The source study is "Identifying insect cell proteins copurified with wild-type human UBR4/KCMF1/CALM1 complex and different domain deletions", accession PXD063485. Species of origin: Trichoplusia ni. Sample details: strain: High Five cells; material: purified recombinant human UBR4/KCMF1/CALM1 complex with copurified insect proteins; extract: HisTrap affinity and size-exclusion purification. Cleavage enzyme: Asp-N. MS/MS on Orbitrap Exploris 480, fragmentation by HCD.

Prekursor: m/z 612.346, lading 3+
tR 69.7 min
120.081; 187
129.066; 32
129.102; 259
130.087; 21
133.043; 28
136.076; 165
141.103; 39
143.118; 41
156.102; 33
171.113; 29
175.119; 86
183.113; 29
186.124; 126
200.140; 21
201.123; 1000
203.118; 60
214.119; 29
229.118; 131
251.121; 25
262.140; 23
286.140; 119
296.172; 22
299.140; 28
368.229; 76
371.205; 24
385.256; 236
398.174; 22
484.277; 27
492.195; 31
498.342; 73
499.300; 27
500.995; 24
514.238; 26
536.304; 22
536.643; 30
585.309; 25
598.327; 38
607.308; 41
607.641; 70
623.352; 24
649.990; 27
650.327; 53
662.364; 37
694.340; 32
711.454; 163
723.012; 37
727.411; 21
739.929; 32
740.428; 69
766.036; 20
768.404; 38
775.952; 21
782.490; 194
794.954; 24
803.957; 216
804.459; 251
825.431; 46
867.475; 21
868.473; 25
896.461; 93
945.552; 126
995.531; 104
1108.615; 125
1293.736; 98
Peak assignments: 175.119 is y(1)+, 385.256 is y(3)+, 498.342 is y(4)+, 711.454 is y(6)+, 782.490 is y(7)+, 945.552 is y(8)+, 1108.615 is y(9)+, 1293.736 is y(11)+, 739.929 is y(13)++, 803.957 is y(15)++, 536.304 is y(15)+++, 229.118 is b(2)+, 286.140 is b(3)+, 727.411 is b(8)+, 368.229 is y(3)-NH3+, 201.123 is a(2)+, 129.066 is internal GA, 143.118 is internal IG-CO, 171.113 is internal IG, 186.124 is internal GK, 214.119 is internal VN, 398.174 is internal YYA, 136.076 is imm(Y), 536.643 is y(15)+++ iso1, 804.459 is y(15)++ iso1
Suggested sequence: DIGAGKGKYYAVNIPLR
ID confidence: 99%
PTMs: none; Calculated monoisotopic mass: 1834.0101 Da